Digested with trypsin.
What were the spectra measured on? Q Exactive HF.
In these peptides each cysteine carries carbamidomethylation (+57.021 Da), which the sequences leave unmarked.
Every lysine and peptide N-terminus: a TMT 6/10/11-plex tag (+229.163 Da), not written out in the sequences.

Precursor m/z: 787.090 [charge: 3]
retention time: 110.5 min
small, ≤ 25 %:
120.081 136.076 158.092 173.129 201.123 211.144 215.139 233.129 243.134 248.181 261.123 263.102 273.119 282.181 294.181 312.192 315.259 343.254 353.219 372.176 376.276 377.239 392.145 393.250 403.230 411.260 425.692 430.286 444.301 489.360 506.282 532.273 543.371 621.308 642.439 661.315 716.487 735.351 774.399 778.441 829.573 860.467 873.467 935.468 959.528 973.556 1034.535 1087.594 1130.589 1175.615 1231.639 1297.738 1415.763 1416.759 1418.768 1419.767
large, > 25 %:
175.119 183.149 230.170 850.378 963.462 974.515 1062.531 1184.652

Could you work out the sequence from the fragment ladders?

The precursor m/z of 787.090 at charge 3+ translates to a neutral mass of 2358.248 Da.

y series, read from the C-terminus, starting from water plus a proton (19.018):
y1 175.119: +156.101 = R
y3 403.230: +228.111 = a gap, perhaps D + L/I, or E + V, or M + P
y4 532.273: +129.043 = E
y5 661.315: +129.042 = E
y6 774.399: +113.084 = L/I
y7 873.467: +99.068 = V
y8 974.515: +101.048 = T
y9 1087.594: +113.079 = L/I
y10 1184.652: +97.058 = P
y11 1297.738: +113.086 = L/I
Step from the last y ion to MH+: 1061.52 = an unresolved gap

b series (read from the N-terminus; start 1.007, a proton):
b1 377.239: +376.232 = F with the terminal +229.16
b2 506.282: +129.043 = E
b3 621.308: +115.026 = D
b4 735.351: +114.043 = N
b5 850.378: +115.027 = D
b6 963.462: +113.084 = L/I
b7 1062.531: +99.069 = V
b8 1175.615: +113.084 = L/I

Sequence with mass gaps: FEDNDLVLPLTVLEE<228.111>R. L stands for leucine or isoleucine, which have the same mass.

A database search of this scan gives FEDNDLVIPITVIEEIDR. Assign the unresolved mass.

- ID: calculated 228.111, observed 228.111
Total: 2358.252 Da calculated, 2358.248 Da from the precursor.

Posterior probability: 0.99
Identified fragments: 850.378 b5, 963.462 b6, 1184.652 y10, 175.119 y1, 183.149 int IP-CO, 230.170 tag ion, 1062.531 b7, 974.515 y8, 211.144 int IP, 621.308 b3, 312.192 int PIT, 774.399 y6, 294.181 int PIT-H2O, 873.467 y7, 532.273 y4, 506.282 b2, 377.239 b1, 735.351 b4, 661.315 y5, 411.260 int PITV, 403.230 y3, 120.081 F immonium, 1175.615 b8, 935.468 a6, 158.092 y1-NH3, 1034.535 a7, 1087.594 y9, 1297.738 y11, 215.139 int IT, 201.123 int TV, 372.176 int IEE, 273.119 y2-NH3, 173.129 int TV-CO, 243.134 int IE
Looks chimeric with: ITGNASSIVANAAR, charge 2, m/z 787.45; its peaks: 444.301 b2, 860.467 b7, 959.528 y10, 973.556 b8, 1130.589 y12, 1231.639 y13